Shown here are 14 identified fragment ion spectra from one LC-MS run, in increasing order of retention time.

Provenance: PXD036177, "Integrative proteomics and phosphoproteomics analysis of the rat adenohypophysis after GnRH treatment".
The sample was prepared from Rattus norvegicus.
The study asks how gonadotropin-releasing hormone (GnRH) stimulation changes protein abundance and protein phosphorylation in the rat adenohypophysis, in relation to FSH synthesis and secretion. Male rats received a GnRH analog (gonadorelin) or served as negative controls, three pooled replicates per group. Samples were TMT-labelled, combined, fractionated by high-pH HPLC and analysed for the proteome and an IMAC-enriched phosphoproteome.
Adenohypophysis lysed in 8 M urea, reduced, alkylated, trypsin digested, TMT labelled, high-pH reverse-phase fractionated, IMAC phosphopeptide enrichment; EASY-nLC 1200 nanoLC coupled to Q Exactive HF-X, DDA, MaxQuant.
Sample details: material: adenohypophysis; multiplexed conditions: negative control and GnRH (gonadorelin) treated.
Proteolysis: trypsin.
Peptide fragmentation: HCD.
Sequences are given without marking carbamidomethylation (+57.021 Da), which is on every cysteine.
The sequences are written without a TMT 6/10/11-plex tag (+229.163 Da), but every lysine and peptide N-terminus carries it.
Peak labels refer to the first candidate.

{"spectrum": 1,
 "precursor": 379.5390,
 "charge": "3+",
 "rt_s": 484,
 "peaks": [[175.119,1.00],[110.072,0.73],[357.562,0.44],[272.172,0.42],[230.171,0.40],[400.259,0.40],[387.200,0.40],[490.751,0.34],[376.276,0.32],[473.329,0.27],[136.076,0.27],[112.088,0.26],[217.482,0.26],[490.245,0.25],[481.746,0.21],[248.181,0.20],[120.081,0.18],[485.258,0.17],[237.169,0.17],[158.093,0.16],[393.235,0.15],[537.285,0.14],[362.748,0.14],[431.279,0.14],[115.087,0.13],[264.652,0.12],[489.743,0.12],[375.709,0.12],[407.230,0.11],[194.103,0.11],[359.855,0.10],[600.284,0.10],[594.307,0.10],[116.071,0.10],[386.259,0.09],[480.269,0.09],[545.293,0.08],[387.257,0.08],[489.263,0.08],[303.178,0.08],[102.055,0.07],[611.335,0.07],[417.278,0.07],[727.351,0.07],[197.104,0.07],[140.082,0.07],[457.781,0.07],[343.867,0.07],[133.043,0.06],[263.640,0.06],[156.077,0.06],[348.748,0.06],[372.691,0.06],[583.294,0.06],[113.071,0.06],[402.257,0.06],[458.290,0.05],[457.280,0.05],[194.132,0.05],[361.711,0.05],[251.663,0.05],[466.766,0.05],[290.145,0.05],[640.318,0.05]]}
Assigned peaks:
imm R-NH3: 112.088
imm Y: 136.076
y1-NH3: 158.093
y1: 175.119
y3++: 194.103
whole tag: 230.171
y4-NH3++: 263.640
y2: 290.145
y7++: 372.691
b5++: 375.709
y3: 387.200
b1: 393.235
b2: 480.269
b7++: 481.746
b3: 537.285
y5-NH3: 583.294
b4: 594.307
y6-NH3: 640.318
y7-NH3: 727.351
Peptide: YSGGRPDR (prob. 99%)
PTMs: only the fixed ones | Chemical formula: C45[13C]4H78N15[15N]O15 | Monoisotopic mass: 1135.5937 Da | Order not shown by the fragments: none

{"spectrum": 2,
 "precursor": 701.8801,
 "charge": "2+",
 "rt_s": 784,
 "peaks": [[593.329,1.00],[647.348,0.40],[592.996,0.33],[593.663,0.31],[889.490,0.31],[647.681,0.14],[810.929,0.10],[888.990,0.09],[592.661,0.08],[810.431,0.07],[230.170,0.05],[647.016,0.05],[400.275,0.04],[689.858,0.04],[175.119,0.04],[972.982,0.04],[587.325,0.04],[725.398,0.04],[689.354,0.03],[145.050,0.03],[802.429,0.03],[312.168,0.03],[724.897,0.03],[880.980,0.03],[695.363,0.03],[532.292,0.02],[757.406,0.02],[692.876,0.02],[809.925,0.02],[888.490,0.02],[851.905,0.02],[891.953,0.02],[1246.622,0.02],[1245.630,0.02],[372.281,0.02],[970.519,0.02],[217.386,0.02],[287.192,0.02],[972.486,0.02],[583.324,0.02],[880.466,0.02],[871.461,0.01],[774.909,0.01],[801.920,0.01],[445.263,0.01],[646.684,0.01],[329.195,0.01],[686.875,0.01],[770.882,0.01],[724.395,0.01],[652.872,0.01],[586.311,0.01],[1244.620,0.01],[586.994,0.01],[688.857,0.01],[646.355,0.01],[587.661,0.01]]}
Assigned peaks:
y1: 175.119
whole tag: 230.170
b3: 445.263
b4: 532.292
y6: 646.355
p-H2O++: 692.876
b6: 757.406
y8: 871.461
Peptide: SGASPQPSVSTR (prob. 90%)
PTMs: only the fixed ones | Chemical formula: C55[13C]4H100N17[15N]O21 | Monoisotopic mass: 1401.7415 Da | Order not shown by the fragments: S1-A3, P5-Q6, P7-T11

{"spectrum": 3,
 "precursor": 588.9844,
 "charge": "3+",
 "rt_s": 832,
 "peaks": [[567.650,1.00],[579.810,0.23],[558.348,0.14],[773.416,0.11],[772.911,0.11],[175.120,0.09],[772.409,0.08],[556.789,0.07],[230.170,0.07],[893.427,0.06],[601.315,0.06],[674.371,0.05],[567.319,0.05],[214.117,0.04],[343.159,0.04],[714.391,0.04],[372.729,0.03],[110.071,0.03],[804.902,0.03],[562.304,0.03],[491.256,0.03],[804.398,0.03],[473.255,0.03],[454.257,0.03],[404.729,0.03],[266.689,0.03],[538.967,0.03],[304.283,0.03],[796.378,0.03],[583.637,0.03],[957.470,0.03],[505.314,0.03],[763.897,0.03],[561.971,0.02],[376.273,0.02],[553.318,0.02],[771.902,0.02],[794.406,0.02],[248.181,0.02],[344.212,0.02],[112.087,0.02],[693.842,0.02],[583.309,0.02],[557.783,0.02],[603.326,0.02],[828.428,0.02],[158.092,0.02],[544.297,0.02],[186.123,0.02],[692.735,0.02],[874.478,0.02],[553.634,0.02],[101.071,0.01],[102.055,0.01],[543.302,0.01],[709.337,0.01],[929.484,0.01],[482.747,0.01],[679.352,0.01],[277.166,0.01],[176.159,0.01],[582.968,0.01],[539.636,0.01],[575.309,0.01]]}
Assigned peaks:
imm Q: 101.071
imm E: 102.055
imm R-NH3: 112.087
y1-NH3: 158.092
y1: 175.120
whole tag: 230.170
y2++: 266.689
b1: 344.212
y4-CH4SO++: 372.729
y4++: 404.729
b2: 473.255
p-CH4SO+++: 567.650
p-H2O+++: 582.968
p-NH3+++: 583.309
b3: 601.315
b4: 714.391
b5: 828.428
a6: 929.484
b6: 957.470
Peptide: NEQINEEM[+15.9949]KR (prob. 90%)
PTMs: oxidation on M8 | Chemical formula: C67[13C]8H127N19[15N]2O25S | Monoisotopic mass: 1763.9242 Da | Order not shown by the fragments: E7-M8

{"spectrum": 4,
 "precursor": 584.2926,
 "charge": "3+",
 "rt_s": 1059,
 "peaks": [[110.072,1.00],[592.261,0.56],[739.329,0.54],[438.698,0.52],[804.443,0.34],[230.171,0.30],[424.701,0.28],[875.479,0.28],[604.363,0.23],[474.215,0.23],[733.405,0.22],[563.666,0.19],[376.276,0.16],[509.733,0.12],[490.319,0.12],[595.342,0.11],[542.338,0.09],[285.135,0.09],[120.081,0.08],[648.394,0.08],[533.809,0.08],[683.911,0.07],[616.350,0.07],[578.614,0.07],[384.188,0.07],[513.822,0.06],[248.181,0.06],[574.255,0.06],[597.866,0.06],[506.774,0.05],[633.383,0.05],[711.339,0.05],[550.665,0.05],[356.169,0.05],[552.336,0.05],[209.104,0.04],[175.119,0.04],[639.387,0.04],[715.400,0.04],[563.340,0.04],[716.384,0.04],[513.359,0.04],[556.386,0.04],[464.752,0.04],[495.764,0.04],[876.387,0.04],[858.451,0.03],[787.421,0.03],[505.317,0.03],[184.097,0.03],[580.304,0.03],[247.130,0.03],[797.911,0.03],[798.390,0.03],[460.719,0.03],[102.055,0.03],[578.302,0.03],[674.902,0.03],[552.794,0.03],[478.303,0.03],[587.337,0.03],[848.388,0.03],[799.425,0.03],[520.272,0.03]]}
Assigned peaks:
imm E: 102.055
imm H: 110.072
imm F: 120.081
int HA: 209.104
whole tag: 230.171
int FH: 285.135
int FHA: 356.169
y1: 376.276
b5++: 438.698
b6++: 474.215
y2: 490.319
y7++: 506.774
b7++: 509.733
b8++: 574.255
p-NH3+++: 578.614
y8++: 580.304
y3-NH3: 587.337
b3: 592.261
y3: 604.363
a4: 711.339
y4-H2O: 715.400
y4-NH3: 716.384
y4: 733.405
b4: 739.329
y5-NH3: 787.421
y5: 804.443
a5: 848.388
y6-NH3: 858.451
y6: 875.479
b5: 876.387
Peptide: SCDFHAAENNK (prob. 99%)
PTMs: only the fixed ones | Chemical formula: C68[13C]8H117N19[15N]2O24S | Monoisotopic mass: 1749.8510 Da | Order not shown by the fragments: S1-D3

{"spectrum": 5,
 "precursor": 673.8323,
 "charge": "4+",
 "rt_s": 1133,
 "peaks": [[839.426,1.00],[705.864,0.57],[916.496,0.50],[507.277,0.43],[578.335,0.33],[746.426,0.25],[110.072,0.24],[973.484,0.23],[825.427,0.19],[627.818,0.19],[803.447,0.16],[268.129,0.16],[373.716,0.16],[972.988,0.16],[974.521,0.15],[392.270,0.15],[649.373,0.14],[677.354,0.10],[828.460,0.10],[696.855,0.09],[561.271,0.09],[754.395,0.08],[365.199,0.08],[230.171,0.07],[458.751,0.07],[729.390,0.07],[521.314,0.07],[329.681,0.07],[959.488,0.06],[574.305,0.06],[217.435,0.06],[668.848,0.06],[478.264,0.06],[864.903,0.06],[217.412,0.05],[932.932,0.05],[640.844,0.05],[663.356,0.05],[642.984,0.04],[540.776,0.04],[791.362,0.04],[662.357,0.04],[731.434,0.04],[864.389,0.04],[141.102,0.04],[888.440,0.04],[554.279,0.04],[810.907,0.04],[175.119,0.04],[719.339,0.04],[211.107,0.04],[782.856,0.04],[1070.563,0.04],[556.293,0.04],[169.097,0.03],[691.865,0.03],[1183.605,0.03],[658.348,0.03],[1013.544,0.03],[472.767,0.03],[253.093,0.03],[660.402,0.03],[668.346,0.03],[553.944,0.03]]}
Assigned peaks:
imm H: 110.072
y1: 175.119
whole tag: 230.171
b3++: 329.681
b4++: 365.199
b7++: 540.776
y11++: 556.293
b3: 658.348
y6: 660.402
b11++: 719.339
b4: 729.390
y7: 731.434
b13-NH3++: 782.856
b13++: 791.362
b5: 828.460
y18++: 864.389
y19++: 932.932
y10: 974.521
Peptide: HYQAVHDAGNDSGHGGEASLALTR (prob. 90%)
PTMs: only the fixed ones | Chemical formula: C110[13C]4H175N36[15N]O39 | Monoisotopic mass: 2691.2952 Da | Order not shown by the fragments: H1-Q3, A8-D11, S12-G13, G15-E17, S19-T23

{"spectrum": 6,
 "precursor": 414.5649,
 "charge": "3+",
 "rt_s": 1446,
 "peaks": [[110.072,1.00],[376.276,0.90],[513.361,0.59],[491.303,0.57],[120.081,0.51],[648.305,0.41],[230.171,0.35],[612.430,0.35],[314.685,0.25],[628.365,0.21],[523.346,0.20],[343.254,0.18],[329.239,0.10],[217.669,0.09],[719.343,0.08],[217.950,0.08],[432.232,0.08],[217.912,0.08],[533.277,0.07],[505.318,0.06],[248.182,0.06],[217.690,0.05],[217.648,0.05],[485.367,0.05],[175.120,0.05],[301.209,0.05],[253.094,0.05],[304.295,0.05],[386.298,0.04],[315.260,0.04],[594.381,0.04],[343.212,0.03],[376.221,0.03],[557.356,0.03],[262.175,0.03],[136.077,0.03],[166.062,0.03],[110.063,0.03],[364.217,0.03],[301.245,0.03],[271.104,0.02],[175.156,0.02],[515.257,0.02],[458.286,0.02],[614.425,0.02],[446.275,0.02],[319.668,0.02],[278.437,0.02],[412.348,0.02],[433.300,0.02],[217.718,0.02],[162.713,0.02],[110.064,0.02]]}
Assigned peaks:
imm F: 120.081
whole tag: 230.171
y2++: 262.175
y1: 376.276
b2: 432.232
y2: 523.346
b3: 533.277
y3: 594.381
b4: 648.305
b5: 719.343
Peptide: SDTDAFK (prob. 98%)
PTMs: only the fixed ones | Chemical formula: C49[13C]8H90N10[15N]2O18 | Monoisotopic mass: 1240.6705 Da | Order not shown by the fragments: S1-D2

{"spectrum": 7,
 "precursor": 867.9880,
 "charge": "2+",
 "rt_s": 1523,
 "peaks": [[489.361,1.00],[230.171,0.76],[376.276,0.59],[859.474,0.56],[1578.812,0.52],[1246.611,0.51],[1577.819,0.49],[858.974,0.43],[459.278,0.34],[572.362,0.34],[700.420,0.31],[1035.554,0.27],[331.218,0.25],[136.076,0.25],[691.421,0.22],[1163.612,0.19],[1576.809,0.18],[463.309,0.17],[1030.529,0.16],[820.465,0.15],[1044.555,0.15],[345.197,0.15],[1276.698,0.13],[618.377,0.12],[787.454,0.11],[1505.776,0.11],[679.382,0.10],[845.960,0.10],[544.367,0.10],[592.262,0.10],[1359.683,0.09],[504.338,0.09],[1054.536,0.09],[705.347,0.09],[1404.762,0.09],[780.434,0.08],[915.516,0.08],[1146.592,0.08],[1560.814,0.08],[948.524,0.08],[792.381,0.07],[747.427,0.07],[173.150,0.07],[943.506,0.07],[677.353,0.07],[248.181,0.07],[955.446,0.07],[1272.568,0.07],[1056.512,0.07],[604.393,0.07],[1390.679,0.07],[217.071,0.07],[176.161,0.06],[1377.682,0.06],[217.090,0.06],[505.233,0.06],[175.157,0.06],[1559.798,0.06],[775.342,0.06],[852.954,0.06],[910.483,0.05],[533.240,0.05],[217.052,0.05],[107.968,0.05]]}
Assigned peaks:
whole tag: 230.171
b1: 331.218
y1: 376.276
b2: 459.278
y2: 489.361
a3: 544.367
b3: 572.362
y3: 604.393
y4: 691.421
b4: 700.420
b5: 787.454
y5: 820.465
p-H2O++: 858.974
p-NH3++: 859.474
b6: 915.516
y6: 948.524
y7: 1035.554
b7: 1044.555
y8-NH3: 1146.592
y8: 1163.612
b9: 1246.611
y9: 1276.698
y10: 1404.762
Peptide: TQIQSQESDLK (prob. 99%)
PTMs: only the fixed ones | Chemical formula: C68[13C]8H129N17[15N]2O26 | Monoisotopic mass: 1733.9565 Da | Order not shown by the fragments: none
Likely interfering peptide: DCSLSYTSESK, 2+, precursor 867.94. Ions: y2 463.309, b2 505.233, b3 592.262, y4 679.382, b4 705.347, y5 780.434, b5 792.381, b6 955.446, y7 1030.529, b9 1272.568, y10 1390.679

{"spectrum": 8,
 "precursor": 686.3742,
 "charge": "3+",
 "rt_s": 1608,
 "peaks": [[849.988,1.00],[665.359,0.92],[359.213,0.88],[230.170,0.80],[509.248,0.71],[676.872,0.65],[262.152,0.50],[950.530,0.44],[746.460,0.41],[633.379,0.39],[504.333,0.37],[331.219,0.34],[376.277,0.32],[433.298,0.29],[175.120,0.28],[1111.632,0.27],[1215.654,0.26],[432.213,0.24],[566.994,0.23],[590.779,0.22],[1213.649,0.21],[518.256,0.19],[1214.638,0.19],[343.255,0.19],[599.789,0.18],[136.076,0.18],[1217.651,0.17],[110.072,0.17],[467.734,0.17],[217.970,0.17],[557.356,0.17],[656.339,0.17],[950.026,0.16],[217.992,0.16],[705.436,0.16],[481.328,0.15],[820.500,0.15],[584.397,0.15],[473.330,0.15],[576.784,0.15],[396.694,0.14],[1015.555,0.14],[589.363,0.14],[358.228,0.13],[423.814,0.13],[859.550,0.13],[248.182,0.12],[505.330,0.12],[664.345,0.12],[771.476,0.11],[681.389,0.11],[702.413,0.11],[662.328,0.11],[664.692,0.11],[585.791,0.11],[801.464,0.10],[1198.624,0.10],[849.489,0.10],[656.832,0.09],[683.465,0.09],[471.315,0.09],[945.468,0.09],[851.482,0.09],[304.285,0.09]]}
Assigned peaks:
imm H: 110.072
imm Y: 136.076
whole tag: 230.170
y1: 376.277
b5++: 396.694
b6++: 432.213
y2: 433.298
b7++: 467.734
y3: 504.333
b2-H2O: 509.248
b8++: 518.256
b9-H2O++: 590.779
b9++: 599.789
y4: 633.379
y5: 746.460
y6: 859.550
Peptide: HCHGAAATYILEAGK (prob. 99%)
PTMs: only the fixed ones | Chemical formula: C85[13C]8H147N23[15N]2O25S | Monoisotopic mass: 2056.0930 Da | Order not shown by the fragments: H1-A5
Likely interfering peptide: QLIVANAGDSR, 2+, precursor 686.89. Ions: y1 175.120, y2 262.152, b2 471.315, b3 584.397, b4 683.465, y10 1015.555, b9 1111.632

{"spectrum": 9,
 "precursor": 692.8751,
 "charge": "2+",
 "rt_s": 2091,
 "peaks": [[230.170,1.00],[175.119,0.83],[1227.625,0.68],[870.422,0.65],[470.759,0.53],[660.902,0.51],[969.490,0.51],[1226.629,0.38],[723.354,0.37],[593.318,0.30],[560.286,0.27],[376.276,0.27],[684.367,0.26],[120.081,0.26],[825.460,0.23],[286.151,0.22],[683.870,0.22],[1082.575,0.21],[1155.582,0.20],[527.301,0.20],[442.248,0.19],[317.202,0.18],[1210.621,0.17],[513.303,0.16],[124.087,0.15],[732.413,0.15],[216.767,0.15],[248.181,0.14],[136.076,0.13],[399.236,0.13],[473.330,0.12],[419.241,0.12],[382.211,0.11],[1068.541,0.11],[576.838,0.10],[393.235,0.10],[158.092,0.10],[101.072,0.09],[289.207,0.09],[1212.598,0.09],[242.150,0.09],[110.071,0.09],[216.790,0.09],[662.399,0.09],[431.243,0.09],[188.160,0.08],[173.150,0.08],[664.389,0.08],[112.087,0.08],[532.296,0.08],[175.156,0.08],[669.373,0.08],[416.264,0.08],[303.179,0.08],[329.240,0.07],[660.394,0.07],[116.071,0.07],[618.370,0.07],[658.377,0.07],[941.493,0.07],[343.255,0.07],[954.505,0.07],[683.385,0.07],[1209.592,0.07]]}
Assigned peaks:
imm Q: 101.072
imm R-NH3: 112.087
imm F: 120.081
imm Y: 136.076
y1-NH3: 158.092
y1: 175.119
whole tag: 230.170
int LQ: 242.150
y2-NH3: 286.151
a1: 289.207
y2: 303.179
b1: 317.202
y3-NH3: 399.236
y3: 416.264
b2: 431.243
a3: 532.296
b3: 560.286
y5: 662.399
p-H2O++: 683.870
p-NH3++: 684.367
b4: 723.354
y6: 825.460
b5: 870.422
a6: 941.493
y7: 954.505
b6: 969.490
y8: 1068.541
b7: 1082.575
b8: 1210.621
Peptide: SNEYFVLQR (prob. 99%)
PTMs: only the fixed ones | Chemical formula: C60[13C]4H98N15[15N]O18 | Monoisotopic mass: 1383.7350 Da | Order not shown by the fragments: none

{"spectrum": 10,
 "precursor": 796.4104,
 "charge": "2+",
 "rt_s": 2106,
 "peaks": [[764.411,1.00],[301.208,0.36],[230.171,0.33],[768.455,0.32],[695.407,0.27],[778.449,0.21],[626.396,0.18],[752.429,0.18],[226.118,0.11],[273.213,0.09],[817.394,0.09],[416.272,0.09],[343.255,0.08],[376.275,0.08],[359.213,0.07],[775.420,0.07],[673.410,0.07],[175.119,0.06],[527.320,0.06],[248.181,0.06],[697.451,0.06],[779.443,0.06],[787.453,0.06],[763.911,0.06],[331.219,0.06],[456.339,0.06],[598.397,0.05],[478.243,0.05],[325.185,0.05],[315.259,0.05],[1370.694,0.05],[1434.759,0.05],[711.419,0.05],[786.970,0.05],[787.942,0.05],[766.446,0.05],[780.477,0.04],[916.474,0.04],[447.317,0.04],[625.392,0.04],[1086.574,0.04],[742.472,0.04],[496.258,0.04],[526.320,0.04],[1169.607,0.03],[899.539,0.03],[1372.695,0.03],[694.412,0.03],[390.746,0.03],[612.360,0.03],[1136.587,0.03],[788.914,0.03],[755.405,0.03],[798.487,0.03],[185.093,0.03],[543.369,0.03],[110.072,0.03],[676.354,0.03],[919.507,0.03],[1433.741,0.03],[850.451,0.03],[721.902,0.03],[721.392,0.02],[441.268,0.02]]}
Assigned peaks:
y1: 175.119
whole tag: 230.171
a1: 331.219
b1: 359.213
b4-CH4SO: 612.360
b4: 676.354
p-CH4SO++: 764.411
b5: 775.420
y8: 817.394
y9: 916.474
y11: 1086.574
y12-CH4SO: 1169.607
Peptide: EM[+15.9949]GIVPSWGGASR (prob. 90%)
PTMs: oxidation on M2 | Chemical formula: C66[13C]4H111N18[15N]O21S | Monoisotopic mass: 1590.8027 Da | Order not shown by the fragments: G3-I4, P6-S12

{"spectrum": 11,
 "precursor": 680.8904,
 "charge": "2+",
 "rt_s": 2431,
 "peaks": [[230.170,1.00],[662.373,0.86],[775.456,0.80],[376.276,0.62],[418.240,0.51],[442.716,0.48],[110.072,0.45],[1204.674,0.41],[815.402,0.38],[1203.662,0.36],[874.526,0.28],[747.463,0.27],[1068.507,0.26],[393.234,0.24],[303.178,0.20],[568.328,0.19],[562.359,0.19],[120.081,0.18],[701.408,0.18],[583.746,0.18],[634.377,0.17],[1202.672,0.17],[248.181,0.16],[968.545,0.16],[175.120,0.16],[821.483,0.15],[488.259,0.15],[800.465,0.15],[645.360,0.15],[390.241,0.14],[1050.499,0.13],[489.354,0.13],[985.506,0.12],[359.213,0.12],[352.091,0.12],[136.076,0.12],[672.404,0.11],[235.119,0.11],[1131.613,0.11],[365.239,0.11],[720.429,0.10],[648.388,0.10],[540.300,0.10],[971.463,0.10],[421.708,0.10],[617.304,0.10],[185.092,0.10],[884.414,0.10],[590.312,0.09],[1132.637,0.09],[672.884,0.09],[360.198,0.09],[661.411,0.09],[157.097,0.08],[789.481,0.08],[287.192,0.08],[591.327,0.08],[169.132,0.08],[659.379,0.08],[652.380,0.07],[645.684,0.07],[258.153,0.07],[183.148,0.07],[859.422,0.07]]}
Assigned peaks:
imm F: 120.081
imm Y: 136.076
whole tag: 230.170
a1: 365.239
y1: 376.276
b1: 393.234
y2: 489.354
b2: 540.300
y4: 720.429
y5: 821.483
y6: 968.545
b6: 985.506
Peptide: YFTCALK (prob. 99%)
PTMs: only the fixed ones | Chemical formula: C58[13C]8H103N11[15N]2O15S | Monoisotopic mass: 1359.7626 Da | Order not shown by the fragments: C4-A5

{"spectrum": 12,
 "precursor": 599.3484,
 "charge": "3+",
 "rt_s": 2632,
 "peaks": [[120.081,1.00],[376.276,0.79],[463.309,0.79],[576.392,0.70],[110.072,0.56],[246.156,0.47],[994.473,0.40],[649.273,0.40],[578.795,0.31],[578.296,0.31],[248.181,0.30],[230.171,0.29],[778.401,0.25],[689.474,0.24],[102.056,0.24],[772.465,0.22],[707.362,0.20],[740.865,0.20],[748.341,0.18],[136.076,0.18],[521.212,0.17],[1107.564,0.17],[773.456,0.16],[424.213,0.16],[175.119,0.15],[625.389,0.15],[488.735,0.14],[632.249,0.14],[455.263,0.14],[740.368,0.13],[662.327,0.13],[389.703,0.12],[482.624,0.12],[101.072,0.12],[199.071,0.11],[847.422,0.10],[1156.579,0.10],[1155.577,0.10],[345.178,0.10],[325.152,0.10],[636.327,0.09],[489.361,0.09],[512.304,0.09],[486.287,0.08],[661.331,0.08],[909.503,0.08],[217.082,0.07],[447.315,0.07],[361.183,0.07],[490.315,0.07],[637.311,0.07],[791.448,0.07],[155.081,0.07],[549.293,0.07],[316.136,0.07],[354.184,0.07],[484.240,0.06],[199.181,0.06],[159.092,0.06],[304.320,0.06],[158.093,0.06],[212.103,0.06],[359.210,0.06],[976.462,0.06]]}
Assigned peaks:
imm E: 102.056
whole tag: 230.171
y1: 376.276
y2: 463.309
b3: 549.293
y3: 576.392
b4: 636.327
y4: 689.474
b5: 707.362
b6: 778.401
b7-H2O: 847.422
b8-H2O: 976.462
b8: 994.473
b9: 1107.564
Peptide: M[+15.9949]TASAASELILSK (prob. 99%)
PTMs: oxidation on M1 | Chemical formula: C72[13C]8H140N16[15N]2O25S | Monoisotopic mass: 1795.0167 Da | Order not shown by the fragments: M1-A3, S7-E8
Likely interfering peptide: GPQLFHMDPSGTFVQCDAR, 4+, precursor 598.79. Ions: y1 175.119, y2 246.156, y3 361.183, b3 512.304, y4 521.212, b4 625.389, y5 649.273, y6 748.341

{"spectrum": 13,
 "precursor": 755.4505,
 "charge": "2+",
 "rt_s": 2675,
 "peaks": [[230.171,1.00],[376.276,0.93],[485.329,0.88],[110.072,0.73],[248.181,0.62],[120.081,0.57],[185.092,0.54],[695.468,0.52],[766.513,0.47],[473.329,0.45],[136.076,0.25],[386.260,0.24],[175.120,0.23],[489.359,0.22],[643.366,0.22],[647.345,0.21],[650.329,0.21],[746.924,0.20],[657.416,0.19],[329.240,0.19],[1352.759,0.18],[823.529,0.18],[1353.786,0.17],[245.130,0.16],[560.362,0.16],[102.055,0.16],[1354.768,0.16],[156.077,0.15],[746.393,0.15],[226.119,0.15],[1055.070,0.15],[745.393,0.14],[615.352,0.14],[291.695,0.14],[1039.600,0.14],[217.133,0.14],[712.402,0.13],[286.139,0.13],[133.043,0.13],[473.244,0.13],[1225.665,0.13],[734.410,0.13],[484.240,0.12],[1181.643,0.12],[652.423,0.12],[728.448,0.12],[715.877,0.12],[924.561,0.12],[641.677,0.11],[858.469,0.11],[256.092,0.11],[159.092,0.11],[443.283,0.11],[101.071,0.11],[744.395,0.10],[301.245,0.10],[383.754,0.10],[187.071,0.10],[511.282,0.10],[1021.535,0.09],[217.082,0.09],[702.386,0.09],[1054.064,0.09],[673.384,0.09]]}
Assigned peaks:
imm Y: 136.076
whole tag: 230.171
a1: 301.245
b1: 329.240
y1: 376.276
b2: 443.283
y2: 489.359
y3: 652.423
b5: 745.393
p-NH3++: 746.924
b6: 858.469
b7: 1021.535
y8: 1181.643
Peptide: VNMGNIYLK (prob. 99%)
PTMs: only the fixed ones | Chemical formula: C63[13C]8H118N14[15N]2O17S | Monoisotopic mass: 1508.8791 Da | Order not shown by the fragments: M3-N5

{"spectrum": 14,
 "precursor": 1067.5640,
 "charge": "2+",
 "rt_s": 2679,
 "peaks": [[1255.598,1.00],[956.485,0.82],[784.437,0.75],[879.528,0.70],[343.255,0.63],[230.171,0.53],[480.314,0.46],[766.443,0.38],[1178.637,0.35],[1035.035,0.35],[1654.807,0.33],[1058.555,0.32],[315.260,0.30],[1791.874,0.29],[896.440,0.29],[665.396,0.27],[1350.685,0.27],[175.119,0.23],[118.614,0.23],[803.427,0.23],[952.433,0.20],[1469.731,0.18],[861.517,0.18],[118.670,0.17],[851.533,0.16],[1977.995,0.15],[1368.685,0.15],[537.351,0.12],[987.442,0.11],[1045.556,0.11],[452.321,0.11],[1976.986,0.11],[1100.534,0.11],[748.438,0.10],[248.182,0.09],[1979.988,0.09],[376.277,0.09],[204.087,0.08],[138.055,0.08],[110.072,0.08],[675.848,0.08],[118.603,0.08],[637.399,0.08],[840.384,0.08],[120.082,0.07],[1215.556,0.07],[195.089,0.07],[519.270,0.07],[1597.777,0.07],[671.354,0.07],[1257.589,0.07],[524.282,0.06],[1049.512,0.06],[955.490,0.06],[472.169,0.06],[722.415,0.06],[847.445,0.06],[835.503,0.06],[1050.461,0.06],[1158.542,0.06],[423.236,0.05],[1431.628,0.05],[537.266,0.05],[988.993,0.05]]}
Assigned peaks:
imm H: 110.072
imm F: 120.082
y1: 175.119
int HG: 195.089
whole tag: 230.171
a1: 315.260
b1: 343.255
y3: 423.236
a2: 452.321
int PSDGD: 472.169
b2: 480.314
y4: 524.282
a4: 637.399
b4: 665.396
y5: 671.354
b11++: 675.848
b5-H2O: 748.438
b5: 766.443
y6: 784.437
b14-H2O++: 847.445
a6: 851.533
b6-H2O: 861.517
b6: 879.528
y16++: 896.440
y8: 956.485
p-H2O++: 1058.555
y10: 1158.542
b9: 1178.637
y11: 1255.598
b11: 1350.685
y12: 1368.685
y13: 1469.731
y14: 1597.777
y15: 1654.807
y16: 1791.874
Peptide: IHGQTIPSDGDIFTFTR (prob. 99%)
PTMs: only the fixed ones | Chemical formula: C93[13C]4H149N24[15N]O29 | Monoisotopic mass: 2133.1058 Da | Order not shown by the fragments: S8-D9, G10-D11, F15-T16